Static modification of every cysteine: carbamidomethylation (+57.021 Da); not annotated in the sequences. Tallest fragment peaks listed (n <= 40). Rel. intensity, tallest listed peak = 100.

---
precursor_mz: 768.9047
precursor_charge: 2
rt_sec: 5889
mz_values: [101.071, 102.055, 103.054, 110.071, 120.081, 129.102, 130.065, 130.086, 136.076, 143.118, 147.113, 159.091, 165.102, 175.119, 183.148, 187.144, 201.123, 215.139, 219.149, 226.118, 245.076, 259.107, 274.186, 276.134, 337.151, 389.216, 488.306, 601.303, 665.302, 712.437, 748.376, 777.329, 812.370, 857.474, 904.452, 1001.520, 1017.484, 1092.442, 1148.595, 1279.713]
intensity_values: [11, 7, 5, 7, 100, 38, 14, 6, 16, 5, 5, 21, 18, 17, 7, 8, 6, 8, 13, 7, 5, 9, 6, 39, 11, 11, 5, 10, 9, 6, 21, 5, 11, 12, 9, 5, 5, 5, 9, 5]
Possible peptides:
  FQLFGSPSGQKDLL - 90%
Molecular formula: C71H109N17O21
Bonds covered: 5 of 13
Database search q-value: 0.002
Protein match: Lactotransferrin (LTF, P02788)
Protein positions: 305-318
Measured neutral mass: 1535.795 Da
Peaks accounted for:
120.08  immonium F
276.13  b2
857.47  y8
101.07  immonium Q
389.22  b3
1148.60  y11
259.11  b2-NH3
1001.52  y10
488.31  y4

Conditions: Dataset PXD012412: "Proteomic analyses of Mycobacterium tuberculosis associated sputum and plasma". Species in the dataset: Mycobacterium tuberculosis and Homo sapiens. Experimental condition: extract: FASP tryptic digest. The peptides come from proteins digested with trypsin. Fragment spectra were generated by HCD and measured on Q Exactive.